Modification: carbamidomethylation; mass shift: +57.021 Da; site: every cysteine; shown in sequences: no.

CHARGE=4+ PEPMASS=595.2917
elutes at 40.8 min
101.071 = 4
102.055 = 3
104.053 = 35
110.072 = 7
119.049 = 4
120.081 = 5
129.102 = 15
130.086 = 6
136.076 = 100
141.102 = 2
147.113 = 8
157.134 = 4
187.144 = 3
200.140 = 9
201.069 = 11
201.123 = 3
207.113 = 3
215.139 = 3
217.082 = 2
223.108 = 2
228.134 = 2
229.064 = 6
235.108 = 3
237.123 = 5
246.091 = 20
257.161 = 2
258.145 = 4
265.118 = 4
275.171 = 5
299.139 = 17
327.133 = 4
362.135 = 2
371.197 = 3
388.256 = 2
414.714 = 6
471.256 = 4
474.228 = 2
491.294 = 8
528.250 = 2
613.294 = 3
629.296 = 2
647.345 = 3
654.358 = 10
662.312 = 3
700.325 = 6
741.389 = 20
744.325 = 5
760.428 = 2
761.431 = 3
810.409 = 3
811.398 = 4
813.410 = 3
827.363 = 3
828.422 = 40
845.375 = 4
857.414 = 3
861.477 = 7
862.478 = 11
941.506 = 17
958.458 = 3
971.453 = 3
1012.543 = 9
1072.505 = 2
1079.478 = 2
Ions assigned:
101.071: imm. Q
102.055: imm. E
104.053: imm. M
129.102: y1-H2O
130.086: y1-NH3
136.076: imm. Y
147.113: y1
200.140: int(NI-CO)
201.123: int(IS)
207.113: int(YA-CO)
217.082: int(DT)
228.134: int(NI)
229.064: b2-NH3
235.108: int(YA)
237.123: int(TY-CO)
246.091: b2
265.118: int(TY)
371.197: y6(2+)
414.714: y7(2+)
471.256: y8(2+)
491.294: y4
654.358: y5
741.389: y6
810.409: y7-H2O
811.398: y7-NH3
828.422: y7
941.506: y8
958.458: y16-NH3(2+)
1012.543: y9
Best hit: MNISRQEQDTYALSSYTRSK
Estimated confidence: 90%
Formula: C99H160N30O36S
Error: +1.9 ppm
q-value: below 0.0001
Protein match: Acetyl-CoA acetyltransferase, mitochondrial (Acat1, Q8QZT1)
Position in protein: 201-220
Observed mass: 2377.138 Da
Order taken from the database: M1-N2, I3-Y11, T17-S19

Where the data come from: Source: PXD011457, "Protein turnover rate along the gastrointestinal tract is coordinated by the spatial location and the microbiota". Sample origin: Mus musculus. Recorded for this sample: fraction: SAX fraction pH 3. The enzyme used for digestion was trypsin. Dissociation method: HCD.